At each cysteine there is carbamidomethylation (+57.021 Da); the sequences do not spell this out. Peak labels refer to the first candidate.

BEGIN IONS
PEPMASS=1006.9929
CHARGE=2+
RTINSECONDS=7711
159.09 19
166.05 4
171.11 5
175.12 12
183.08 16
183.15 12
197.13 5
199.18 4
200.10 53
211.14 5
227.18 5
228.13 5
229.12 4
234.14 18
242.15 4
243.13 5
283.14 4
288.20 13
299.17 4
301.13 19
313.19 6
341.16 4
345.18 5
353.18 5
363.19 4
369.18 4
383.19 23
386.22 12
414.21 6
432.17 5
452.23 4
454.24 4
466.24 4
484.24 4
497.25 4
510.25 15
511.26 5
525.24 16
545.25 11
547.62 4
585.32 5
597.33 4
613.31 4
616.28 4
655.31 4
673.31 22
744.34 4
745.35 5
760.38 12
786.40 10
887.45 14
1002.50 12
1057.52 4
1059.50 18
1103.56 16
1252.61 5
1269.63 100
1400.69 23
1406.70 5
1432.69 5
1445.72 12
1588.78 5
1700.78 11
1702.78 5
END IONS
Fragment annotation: 159.09 -> imm(W); 171.11 -> int LG; 183.08 -> b_2-NH3; 183.15 -> int PL-CO; 200.10 -> b_2; 211.14 -> int PL; 228.13 -> int LGG; 234.14 -> y_2; 242.15 -> int QL; 299.17 -> int QLG; 301.13 -> int GGW; 313.19 -> b_3; 345.18 -> y_3-H2O; 353.18 -> b_4-NH3; 363.19 -> y_3; 383.19 -> int PLGD; 414.21 -> int LGGW; 432.17 -> int GGWM; 484.24 -> int PLGDT; 510.25 -> y_4; 585.32 -> a_6; 597.33 -> int PLGDTL; 613.31 -> b_6; 655.31 -> y_5-H2O; 673.31 -> y_5; 744.34 -> b_7; 786.40 -> y_6; 887.45 -> y_7; 1059.50 -> y_9; 1252.61 -> y_11-NH3; 1269.63 -> y_11; 1400.69 -> y_12; 1700.78 -> y_15
Best candidate: AQLGGWMPLGDTLYFESK - 99%
Modified residues: none; Formula: C93H137N21O27S; Explained intensity: 68%; Cleavages seen: 11 of 17; Neutral mass: 2011.971 Da; Residues whose order the peaks leave open: A1-Q2, G4-W6, P8-L9, G10-D11, S17-K18

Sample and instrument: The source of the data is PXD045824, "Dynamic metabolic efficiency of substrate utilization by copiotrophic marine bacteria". The study covers Alteromonas macleodii and Ruegeria pomeroyi DSS-3. Sample details: strain: DSS-3; material: cells; medium: acetate. Digestion was done with trypsin. The spectra were recorded on Orbitrap Fusion.